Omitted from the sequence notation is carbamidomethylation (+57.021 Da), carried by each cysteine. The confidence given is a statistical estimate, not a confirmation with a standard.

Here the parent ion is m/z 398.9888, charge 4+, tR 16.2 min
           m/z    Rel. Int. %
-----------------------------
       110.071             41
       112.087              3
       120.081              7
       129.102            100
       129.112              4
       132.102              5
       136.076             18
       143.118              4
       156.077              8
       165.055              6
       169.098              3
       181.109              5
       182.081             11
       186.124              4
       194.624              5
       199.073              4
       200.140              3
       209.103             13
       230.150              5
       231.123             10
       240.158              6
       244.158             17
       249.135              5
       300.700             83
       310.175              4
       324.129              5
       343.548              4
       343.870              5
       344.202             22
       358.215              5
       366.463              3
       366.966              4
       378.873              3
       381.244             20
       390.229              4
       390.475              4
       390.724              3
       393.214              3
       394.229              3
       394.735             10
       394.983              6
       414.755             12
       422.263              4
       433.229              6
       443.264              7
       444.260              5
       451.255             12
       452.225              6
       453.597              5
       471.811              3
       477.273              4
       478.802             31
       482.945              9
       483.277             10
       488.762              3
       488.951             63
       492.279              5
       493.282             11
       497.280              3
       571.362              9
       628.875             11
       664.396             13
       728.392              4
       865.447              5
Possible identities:
* KHADGKKIDGRRVL, 0.99
Modifications: none; Calculated mass: 1591.9271 Da; Precursor mass error: -0.6 ppm; Share of listed intensity explained: 52%; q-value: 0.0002; Species: Homo sapiens; Observed mass: 1591.926 Da
Assignments: immonium H (110.07), immonium R-NH3 (112.09), immonium R (129.11), y1+ (132.10), internal HA-CO (181.11), internal GK (186.12), internal HA (209.10), b2-NH3+ (249.14), y5++ (300.70), internal HAD (324.13), y6++ (358.22), y13++++ (366.97), y10+++ (381.24), precursor-NH3++++ (394.74), precursor-NH3++++ 13C (394.98), y7++ (414.76), y12+++ (443.26), b4+ (452.23), y8++ (478.80), b9-NH3++ (488.76), y13+++ (488.95), b9++ (497.28), y10++ (571.36), y11++ (628.88), y12++ (664.40)

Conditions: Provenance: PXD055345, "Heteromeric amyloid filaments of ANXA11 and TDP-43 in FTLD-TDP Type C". Derived from Homo sapiens. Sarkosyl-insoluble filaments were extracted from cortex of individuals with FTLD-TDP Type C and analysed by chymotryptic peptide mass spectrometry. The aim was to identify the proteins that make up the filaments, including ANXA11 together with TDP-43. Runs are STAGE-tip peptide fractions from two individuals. Proteins were subjected to digestion with chymotrypsin. Measured on Q Exactive Plus (HCD).